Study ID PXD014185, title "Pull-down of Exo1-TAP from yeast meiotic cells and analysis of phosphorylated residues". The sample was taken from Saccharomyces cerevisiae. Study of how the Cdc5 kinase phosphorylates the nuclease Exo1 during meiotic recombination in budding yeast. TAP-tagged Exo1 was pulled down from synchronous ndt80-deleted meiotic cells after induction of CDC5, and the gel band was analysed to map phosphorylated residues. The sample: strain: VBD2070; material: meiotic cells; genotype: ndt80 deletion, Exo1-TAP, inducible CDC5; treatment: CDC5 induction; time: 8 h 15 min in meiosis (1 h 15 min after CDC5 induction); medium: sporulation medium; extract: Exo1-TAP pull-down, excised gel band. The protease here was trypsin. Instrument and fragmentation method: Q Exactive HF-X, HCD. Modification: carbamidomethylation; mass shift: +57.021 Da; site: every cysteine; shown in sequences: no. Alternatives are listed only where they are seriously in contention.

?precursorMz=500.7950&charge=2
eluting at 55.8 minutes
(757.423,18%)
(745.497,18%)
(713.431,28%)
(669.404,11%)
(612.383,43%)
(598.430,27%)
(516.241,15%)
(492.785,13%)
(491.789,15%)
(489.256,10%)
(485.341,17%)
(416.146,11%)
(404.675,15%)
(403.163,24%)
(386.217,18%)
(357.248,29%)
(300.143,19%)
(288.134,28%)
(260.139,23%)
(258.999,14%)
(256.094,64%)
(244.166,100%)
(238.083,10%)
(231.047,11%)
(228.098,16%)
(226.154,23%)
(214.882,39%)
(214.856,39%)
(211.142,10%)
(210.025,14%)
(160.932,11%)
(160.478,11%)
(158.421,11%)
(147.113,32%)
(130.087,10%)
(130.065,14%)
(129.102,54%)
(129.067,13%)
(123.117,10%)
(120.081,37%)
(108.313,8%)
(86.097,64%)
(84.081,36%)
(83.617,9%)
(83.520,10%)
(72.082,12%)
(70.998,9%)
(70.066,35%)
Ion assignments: 244.166 -> y2, 86.097 -> immonium L/I, 256.094 -> b2, 129.102 -> y1-H2O, 120.081 -> immonium F, 84.081 -> immonium K-NH3, 70.066 -> immonium P, 147.113 -> y1, 357.248 -> y3, 598.430 -> y5, 403.163 -> b3, 226.154 -> y2-H2O, 757.423 -> b6, 745.497 -> y6, 485.341 -> y4, 228.098 -> a2, 491.789 -> prec-H2O^2+, 516.241 -> b4, 211.142 -> int(LP), 130.087 -> y1-NH3, 238.083 -> b2-H2O
Top candidate: (+26.02)-DNFIKLPK
ID confidence: good, 85%
Alternative assignments: anything else - speculative, 15%
Error: +0.1 ppm | Protein: Exodeoxyribonuclease 1 (EXO1, P39875) | Residues: 198-205